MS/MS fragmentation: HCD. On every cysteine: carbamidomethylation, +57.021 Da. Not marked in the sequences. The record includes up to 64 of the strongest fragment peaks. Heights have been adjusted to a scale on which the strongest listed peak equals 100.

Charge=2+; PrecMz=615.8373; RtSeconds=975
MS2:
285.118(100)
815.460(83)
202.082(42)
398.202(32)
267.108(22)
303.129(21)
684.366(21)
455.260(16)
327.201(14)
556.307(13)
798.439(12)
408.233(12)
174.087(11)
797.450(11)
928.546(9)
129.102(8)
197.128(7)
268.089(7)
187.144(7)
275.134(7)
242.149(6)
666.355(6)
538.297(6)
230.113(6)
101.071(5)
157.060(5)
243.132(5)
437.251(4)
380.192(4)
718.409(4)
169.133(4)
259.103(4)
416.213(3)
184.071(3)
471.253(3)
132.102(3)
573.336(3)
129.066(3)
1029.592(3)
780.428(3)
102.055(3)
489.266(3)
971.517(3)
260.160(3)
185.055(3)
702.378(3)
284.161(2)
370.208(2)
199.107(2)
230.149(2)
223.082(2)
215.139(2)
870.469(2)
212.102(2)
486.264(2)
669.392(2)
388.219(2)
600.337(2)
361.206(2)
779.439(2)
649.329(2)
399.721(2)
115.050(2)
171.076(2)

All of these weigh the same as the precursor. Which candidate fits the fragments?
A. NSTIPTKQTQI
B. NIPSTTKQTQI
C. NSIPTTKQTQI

Answer: A, NSTIPTKQTQI. Matched b and y ions stand at 15 for A, 8 for B and 10 for C.

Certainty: very high, 99%
Identified fragments: imm Q 101.071, y1 132.102, a2 174.087, b2-H2O 184.071, b2-NH3 185.055, int(TI-CO) 187.144, int(TI-H2O) 197.128, int(PT) 199.107, b2 202.082, int(QT-H2O) 212.102, int(TI) 215.139, int(QT) 230.113, int(TK) 230.149, y2-H2O 242.149, y2-NH3 243.132, y2 260.160, a3 275.134, b3-H2O 285.118, b3 303.129, int(PTK) 327.201, y3 361.206, a4 388.219, b4-H2O 398.202, y7-NH3²⁺ 399.721, y7²⁺ 408.233, b4 416.213, int(PTKQ) 455.260, y4-H2O 471.253, b9²⁺ 486.264, y4 489.266, int(PTKQT) 556.307, y5-NH3 600.337, int(PTKQTQ) 684.366, y6 718.409, y7-H2O 797.450, y7-NH3 798.439, y7 815.460, b8 870.469, y8 928.546, b9 971.517, y9 1029.592